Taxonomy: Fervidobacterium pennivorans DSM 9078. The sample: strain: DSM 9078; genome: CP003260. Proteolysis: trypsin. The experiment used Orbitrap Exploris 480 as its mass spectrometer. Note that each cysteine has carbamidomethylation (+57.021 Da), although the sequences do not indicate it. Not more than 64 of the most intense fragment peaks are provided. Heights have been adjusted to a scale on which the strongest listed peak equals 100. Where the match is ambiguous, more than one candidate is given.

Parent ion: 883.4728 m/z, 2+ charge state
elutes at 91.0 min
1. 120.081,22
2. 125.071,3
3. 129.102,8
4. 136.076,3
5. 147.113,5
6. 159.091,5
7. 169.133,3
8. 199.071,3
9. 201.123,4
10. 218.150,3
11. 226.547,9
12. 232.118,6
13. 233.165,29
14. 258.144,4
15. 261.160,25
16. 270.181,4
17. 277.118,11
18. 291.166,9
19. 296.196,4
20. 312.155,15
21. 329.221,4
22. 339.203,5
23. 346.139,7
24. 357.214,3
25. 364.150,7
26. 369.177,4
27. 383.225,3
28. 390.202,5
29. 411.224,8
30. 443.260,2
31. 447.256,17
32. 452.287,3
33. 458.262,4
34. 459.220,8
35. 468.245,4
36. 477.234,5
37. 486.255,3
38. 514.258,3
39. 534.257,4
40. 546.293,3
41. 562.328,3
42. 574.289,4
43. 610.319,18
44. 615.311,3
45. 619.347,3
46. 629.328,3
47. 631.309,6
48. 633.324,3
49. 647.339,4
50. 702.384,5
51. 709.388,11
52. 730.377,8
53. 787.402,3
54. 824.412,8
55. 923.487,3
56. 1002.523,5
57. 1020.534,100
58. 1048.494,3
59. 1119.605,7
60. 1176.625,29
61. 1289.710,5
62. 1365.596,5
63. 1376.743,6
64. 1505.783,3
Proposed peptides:
- LFESLGVPVDVYGVGSK (prob. 99%)
Modifications: none; Formula: C82H128N18O25; Bond coverage: 13 of 16; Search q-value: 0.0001; Source protein: nicotinate phosphoribosyltransferase (Ferpe_1087, H9UCE9); Location: 379-395; Protein's organism: Fervidobacterium pennivorans
Ions assigned:
1. 120.081,22 (Imm-F)
2. 125.071,3 (?)
3. 129.102,8 (y1-H2O)
4. 136.076,3 (Imm-Y)
5. 147.113,5 (y1)
6. 159.091,5 (?)
7. 169.133,3 (?)
8. 199.071,3 (?)
9. 201.123,4 (internal-SL)
10. 218.150,3 (?)
11. 226.547,9 (?)
12. 232.118,6 (?)
13. 233.165,29 (a2)
14. 258.144,4 (internal-SLG)
15. 261.160,25 (b2)
16. 270.181,4 (internal-LGV)
17. 277.118,11 (internal-FE)
18. 291.166,9 (y3)
19. 296.196,4 (internal-VPV)
20. 312.155,15 (internal-PVD)
21. 329.221,4 (?)
22. 339.203,5 (?)
23. 346.139,7 (internal-FES-H2O)
24. 357.214,3 (internal-SLGV)
25. 364.150,7 (internal-FES)
26. 369.177,4 (?)
27. 383.225,3 (?)
28. 390.202,5 (b3)
29. 411.224,8 (internal-VPVD)
30. 443.260,2 (?)
31. 447.256,17 (y5)
32. 452.287,3 (?)
33. 458.262,4 (?)
34. 459.220,8 (b4-H2O)
35. 468.245,4 (?)
36. 477.234,5 (b4)
37. 486.255,3 (?)
38. 514.258,3 (?)
39. 534.257,4 (?)
40. 546.293,3 (?)
41. 562.328,3 (?)
42. 574.289,4 (internal-PVDVY)
43. 610.319,18 (y6)
44. 615.311,3 (?)
45. 619.347,3 (a6)
46. 629.328,3 (b6-H2O)
47. 631.309,6 (internal-PVDVYG)
48. 633.324,3 (?)
49. 647.339,4 (b6)
50. 702.384,5 (?)
51. 709.388,11 (y7)
52. 730.377,8 (?)
53. 787.402,3 (?)
54. 824.412,8 (y8)
55. 923.487,3 (y9)
56. 1002.523,5 (y10-H2O)
57. 1020.534,100 (y10)
58. 1048.494,3 (?)
59. 1119.605,7 (y11)
60. 1176.625,29 (y12)
61. 1289.710,5 (y13)
62. 1365.596,5 (?)
63. 1376.743,6 (y14)
64. 1505.783,3 (y15)